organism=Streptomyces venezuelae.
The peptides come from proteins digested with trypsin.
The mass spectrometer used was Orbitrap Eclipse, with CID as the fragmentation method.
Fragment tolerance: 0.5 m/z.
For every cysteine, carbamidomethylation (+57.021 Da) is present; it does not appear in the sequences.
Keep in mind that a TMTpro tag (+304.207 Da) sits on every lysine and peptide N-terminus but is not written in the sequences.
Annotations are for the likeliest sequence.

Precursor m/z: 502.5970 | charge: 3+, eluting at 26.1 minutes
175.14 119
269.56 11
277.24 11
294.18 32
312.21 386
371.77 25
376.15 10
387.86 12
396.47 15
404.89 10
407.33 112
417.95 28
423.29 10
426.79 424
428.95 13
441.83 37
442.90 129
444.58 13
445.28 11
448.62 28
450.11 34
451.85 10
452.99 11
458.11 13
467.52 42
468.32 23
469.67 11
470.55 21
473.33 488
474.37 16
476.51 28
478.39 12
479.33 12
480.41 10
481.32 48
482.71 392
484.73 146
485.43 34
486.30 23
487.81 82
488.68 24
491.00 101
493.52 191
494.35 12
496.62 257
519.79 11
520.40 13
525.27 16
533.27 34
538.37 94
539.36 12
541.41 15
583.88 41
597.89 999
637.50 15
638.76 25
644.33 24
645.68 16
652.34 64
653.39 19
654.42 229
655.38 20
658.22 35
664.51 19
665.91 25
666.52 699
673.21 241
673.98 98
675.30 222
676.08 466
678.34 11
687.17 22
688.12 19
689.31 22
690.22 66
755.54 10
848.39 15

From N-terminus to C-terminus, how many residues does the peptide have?
10 amino acid residues.

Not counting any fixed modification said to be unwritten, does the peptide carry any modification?
No, none to report.

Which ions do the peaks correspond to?
- y1, 175.14
- y2, 312.21
- y4, 538.37
- y7^2+, 426.79
- b3, 654.42
- b6^2+, 484.73
- b7^2+, 533.27
- b8^2+, 597.89
- b9^2+, 666.52
- y2-18, 294.18
- precursor-18^3+, 496.62
- y4 isotope, 539.36
- b3 isotope, 655.38

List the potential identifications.
YGETGRPEHR
Match confidence: 99%

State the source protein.
Transcriptional regulatory protein (DEJ51_25145, A0A5P2DRA4), residues 214 to 223 (shared; other genes: 2).

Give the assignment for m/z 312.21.
Peak m/z 312.21 -> y2: the last 2 residues (HR), charge 1+.

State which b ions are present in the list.
b3, b6, b7, b8 and b9.